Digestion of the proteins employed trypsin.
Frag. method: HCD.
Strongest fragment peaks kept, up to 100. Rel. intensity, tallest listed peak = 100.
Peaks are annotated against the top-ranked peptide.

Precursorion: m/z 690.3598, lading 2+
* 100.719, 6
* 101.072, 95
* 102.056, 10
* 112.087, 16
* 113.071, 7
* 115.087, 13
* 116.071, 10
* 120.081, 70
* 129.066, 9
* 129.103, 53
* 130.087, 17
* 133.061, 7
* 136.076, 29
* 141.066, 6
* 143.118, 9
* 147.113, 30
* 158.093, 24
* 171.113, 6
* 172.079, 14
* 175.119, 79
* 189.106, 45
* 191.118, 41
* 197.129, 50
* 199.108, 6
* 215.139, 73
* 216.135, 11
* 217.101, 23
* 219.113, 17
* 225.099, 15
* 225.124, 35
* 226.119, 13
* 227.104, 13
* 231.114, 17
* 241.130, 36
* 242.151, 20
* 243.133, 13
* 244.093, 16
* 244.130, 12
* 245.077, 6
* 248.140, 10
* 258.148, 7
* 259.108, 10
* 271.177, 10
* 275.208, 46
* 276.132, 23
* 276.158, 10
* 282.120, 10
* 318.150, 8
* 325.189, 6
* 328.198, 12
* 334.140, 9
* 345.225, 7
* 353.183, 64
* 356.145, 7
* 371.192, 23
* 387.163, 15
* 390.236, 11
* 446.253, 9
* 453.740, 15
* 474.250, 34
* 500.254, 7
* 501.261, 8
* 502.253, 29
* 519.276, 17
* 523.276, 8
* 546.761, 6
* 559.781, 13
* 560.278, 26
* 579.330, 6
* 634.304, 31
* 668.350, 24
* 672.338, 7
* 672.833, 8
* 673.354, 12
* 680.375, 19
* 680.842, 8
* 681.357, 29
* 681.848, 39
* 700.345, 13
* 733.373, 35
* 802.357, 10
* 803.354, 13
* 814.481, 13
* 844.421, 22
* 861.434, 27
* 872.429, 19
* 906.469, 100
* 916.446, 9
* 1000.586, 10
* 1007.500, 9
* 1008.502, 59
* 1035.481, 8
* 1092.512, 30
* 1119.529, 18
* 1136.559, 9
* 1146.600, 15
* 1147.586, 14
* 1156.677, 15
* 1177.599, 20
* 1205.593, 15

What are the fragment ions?
906.469 (y8), 175.119 (y1), 189.106 (a2), 681.848 (parent-NH3(2+)), 474.250 (b4), 1092.512 (b10), 136.076 (Y immonium), 681.357 (parent-H2O(2+)), 158.093 (y1-NH3), 217.101 (b2), 1177.599 (a11), 872.429 (b8), 680.375 (y6), 112.087 (R-NH3 immonium), 1205.593 (b11), 1146.600 (y10-NH3), 453.740 (y8(2+)), 700.345 (b6), 328.198 (y3-NH3), 102.056 (E immonium), 271.177 (y2-NH3), 446.253 (a4), 1007.500 (a9), 1035.481 (b9), 318.150 (b3), 523.276 (y9-NH3(2+)), 345.225 (y3), 579.330 (y5), 546.761 (b10(2+))

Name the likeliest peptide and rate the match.
  CITRPETAYGLR (almost certain, 99%)

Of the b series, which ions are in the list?
b2, b3, b4, b6, b8, b9, b10 and b11.

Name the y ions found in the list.
y1, y3, y5, y6 and y8.